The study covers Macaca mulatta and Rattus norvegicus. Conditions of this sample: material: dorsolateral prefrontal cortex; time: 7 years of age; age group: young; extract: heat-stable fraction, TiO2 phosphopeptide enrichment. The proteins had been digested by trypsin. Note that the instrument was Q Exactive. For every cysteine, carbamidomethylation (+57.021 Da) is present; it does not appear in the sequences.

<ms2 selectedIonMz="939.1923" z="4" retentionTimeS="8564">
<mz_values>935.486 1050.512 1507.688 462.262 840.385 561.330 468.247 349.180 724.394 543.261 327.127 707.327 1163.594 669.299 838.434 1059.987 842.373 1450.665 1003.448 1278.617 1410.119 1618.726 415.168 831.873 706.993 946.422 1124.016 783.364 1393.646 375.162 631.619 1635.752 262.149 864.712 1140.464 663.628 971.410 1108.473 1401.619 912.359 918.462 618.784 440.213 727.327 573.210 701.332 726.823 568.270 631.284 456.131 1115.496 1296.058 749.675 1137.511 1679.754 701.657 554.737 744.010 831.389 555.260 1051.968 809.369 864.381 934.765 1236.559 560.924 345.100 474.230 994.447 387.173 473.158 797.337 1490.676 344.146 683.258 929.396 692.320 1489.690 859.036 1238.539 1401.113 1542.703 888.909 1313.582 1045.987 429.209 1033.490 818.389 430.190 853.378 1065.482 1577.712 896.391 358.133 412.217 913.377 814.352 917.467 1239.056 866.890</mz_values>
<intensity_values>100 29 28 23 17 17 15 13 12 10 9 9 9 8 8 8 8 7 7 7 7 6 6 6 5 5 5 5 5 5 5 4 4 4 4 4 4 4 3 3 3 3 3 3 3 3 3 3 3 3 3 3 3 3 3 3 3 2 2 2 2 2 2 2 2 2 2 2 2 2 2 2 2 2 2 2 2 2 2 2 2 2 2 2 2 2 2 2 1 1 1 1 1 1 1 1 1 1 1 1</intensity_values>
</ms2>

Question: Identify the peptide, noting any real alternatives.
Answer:
* HGGYKPSDEHKTDLNPDNLQGGDDLDPNYVLSSR, confident

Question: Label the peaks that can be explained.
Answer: 262.149 -> y2, 327.127 -> internal NPD, 345.100 -> internal GGDD, 349.180 -> y3, 358.133 -> internal QGGD, 375.162 -> internal PNY, 387.173 -> a4, 415.168 -> b4, 440.213 -> internal DLNP, 462.262 -> y4, 468.247 -> y8++, 474.230 -> internal PNYV, 543.261 -> b5, 554.737 -> b10++, 561.330 -> y5, 568.270 -> internal PDNLQ, 618.784 -> b11++, 631.284 -> b17+++, 631.619 -> b17+++ iso1, 669.299 -> b18+++, 706.993 -> b19+++, 707.327 -> b19+++ iso1, 724.394 -> y6, 726.823 -> b13++, 727.327 -> b13++ iso1, 749.675 -> b20+++, 783.364 -> b14++, 809.369 -> y15-H2O++, 831.873 -> b15-NH3++, 838.434 -> y7, 840.385 -> b15++, 842.373 -> b8, 864.381 -> b24+++, 864.712 -> b24+++ iso1, 888.909 -> b16++, 917.467 -> y8-H2O, 918.462 -> y8-NH3, 935.486 -> y8, 946.422 -> b17++, 971.410 -> b9, 994.447 -> b18-H2O++, 1003.448 -> b18++, 1033.490 -> y9-NH3, 1050.512 -> y9, 1059.987 -> b19++, 1108.473 -> b10, 1115.496 -> b20-NH3++, 1124.016 -> b20++, 1163.594 -> y10, 1236.559 -> b11, 1238.539 -> b23++, 1278.617 -> y11, 1296.058 -> b24++, 1393.646 -> y12, 1401.113 -> b26-H2O++, 1401.619 -> b26-H2O++ iso1, 1410.119 -> b26++, 1450.665 -> y13, 1489.690 -> y14-H2O, 1490.676 -> y14-NH3, 1507.688 -> y14, 1618.726 -> y15-NH3, 1635.752 -> y15, 1679.754 -> b15

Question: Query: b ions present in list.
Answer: b4, b5, b8, b9, b10, b11, b13, b14, b15, b16, b17, b18, b19, b20, b23, b24 and b26.

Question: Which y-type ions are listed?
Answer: y2, y3, y4, y5, y6, y7, y8, y9, y10, y11, y12, y13, y14 and y15.